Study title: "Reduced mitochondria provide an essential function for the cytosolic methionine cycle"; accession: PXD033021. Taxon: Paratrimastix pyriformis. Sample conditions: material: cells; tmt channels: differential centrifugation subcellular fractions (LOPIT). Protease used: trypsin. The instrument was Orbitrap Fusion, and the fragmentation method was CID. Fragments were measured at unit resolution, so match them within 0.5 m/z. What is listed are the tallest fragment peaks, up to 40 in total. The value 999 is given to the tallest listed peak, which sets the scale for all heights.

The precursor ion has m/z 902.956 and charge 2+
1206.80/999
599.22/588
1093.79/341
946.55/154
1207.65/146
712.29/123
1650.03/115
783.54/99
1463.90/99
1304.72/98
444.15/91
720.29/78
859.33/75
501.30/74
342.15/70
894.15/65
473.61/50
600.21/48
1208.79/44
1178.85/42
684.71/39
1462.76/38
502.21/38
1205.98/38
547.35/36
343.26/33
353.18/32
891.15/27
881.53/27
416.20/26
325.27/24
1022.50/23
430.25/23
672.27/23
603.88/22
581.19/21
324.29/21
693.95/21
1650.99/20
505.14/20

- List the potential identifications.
    [TMT6plex]-LSAPNAYFLPC[Carbamidomethyl]WH	0.99

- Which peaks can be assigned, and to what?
  324.29 y2-H2O
325.27 y2-NH3
342.15 y2
501.30 b3
547.35 y8²⁺
581.19 y4-H2O
599.22 y4
600.21 y4 13C
712.29 y5
783.54 b6
859.33 y6
894.15 precursor-H2O²⁺
946.55 b7
1022.50 y7
1093.79 b8 or y8
1178.85 a9
1206.80 b9
1304.72 y10
1462.76 y12
1463.90 b11
1650.03 b12
1650.99 b12 13C

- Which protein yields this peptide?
  phosphoenolpyruvate carboxykinase (GTP) (PAPYR_1883, A0ABQ8UUK3), residues 224 to 236.